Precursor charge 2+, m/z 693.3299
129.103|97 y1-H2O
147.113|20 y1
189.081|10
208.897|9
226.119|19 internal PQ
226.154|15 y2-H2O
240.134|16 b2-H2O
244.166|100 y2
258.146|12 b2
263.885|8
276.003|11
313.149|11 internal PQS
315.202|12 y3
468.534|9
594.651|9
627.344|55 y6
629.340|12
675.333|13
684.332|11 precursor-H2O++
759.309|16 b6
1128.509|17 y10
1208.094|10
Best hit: KENEEEPQSAPK
Match confidence: 90%
Formula: C57H92N16O24
Calculated mass: 1384.6470 Da
Intensity explained: 81%
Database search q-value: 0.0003
Residues the ladder does not order: K1-E2, N3-E6, P7-S9

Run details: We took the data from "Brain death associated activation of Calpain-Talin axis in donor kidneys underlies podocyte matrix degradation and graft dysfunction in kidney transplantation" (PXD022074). The sample originates from Homo sapiens. Proteins were proteolysed with trypsin. Instrument used: Q Exactive HF.